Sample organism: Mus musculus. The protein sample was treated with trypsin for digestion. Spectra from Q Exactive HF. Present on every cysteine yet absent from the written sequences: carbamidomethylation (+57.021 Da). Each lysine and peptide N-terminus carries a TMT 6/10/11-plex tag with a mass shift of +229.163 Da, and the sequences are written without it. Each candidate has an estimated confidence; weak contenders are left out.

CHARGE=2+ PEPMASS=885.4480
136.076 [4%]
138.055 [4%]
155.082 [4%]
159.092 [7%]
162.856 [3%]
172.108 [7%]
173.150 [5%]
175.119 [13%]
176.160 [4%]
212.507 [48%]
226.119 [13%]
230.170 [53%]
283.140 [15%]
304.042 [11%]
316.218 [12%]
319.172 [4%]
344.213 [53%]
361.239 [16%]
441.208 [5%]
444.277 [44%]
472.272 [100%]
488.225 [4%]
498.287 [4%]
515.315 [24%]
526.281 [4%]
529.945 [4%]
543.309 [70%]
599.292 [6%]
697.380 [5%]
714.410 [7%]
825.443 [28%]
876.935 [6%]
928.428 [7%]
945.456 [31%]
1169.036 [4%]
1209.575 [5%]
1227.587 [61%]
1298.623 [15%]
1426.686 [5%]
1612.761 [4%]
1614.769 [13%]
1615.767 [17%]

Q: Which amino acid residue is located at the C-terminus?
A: It is arginine (R).

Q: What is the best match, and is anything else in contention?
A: NQAPGQPGASQWGSR, 99%

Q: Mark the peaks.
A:
155.08 → int. PG
159.09 → imm(W)
175.12 → y1
226.12 → int. QP
230.17 → cleaved tag
283.14 → int. PGQ
316.22 → a1
319.17 → y3
344.21 → b1
441.21 → int. PGASQ
444.28 → a2
472.27 → b2
488.23 → y4-NH3
515.32 → a3
526.28 → b3-NH3
543.31 → b3
697.38 → b5
825.44 → b6
876.94 → prec-NH3++
928.43 → y9-NH3
945.46 → y9
1209.58 → y12-H2O
1227.59 → y12
1298.62 → y13
1426.69 → y14

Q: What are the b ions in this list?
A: b1, b2, b3, b5 and b6.